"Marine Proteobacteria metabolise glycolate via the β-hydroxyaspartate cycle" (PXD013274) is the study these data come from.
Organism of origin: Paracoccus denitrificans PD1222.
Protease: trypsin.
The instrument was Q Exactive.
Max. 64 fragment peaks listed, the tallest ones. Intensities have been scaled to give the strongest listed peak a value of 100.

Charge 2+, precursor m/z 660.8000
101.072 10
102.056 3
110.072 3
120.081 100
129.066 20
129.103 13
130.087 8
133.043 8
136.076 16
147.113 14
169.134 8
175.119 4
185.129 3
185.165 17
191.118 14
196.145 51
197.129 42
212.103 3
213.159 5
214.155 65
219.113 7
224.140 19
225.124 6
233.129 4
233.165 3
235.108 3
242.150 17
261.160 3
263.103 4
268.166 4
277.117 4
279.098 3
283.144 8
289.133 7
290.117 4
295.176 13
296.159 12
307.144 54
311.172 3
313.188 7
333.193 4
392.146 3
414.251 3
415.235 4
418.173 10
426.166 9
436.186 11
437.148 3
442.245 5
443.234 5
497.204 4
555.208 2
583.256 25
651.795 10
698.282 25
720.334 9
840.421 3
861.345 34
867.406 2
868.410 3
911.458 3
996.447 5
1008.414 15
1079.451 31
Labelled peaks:
  147.11 y1
  307.14 y2
  436.19 y3
  583.26 y4
  698.28 y5
  861.35 y6
  1008.41 y7
  1079.45 y8
  242.15 b2
  313.19 b3
  129.10 y1-H2O
  130.09 y1-NH3
  289.13 y2-H2O
  290.12 y2-NH3
  418.17 y3-H2O
  224.14 b2-H2O
  225.12 b2-NH3
  295.18 b3-H2O
  296.16 b3-NH3
  442.25 b4-H2O
  443.23 b4-NH3
  720.33 b6-H2O
  867.41 b7-H2O
  996.45 b8-H2O
  101.07 a1
  214.16 a2
  651.80 precursor-H2O^2+
  185.13 int(IA)
  191.12 int(AF-CO)
  219.11 int(AF)
  235.11 int(DF-CO)
  263.10 int(DF)
  277.12 int(FE)
  279.10 int(YD)
  392.15 int(DFE)
  426.17 int(FYD)
  437.15 int(FEC(cam))
  497.20 int(AFYD)
  555.21 int(YDFE)
  102.06 imm E
  120.08 imm F
  133.04 imm C(cam)
  136.08 imm Y
Proposed sequence: QIAFYDFEC(cam)K [99%]
PTMs: carbamidomethylation on C9; Calculated monoisotopic mass: 1319.5856 Da; Explained intensity: 76%; Protein: Oligoendopeptidase, pepF/M3 family (Pden_1832, A1B335); Position in protein: 481-490; Protein's organism: Paracoccus denitrificans; Observed mass: 1319.585 Da; Stretches of unproven order: Q1-I2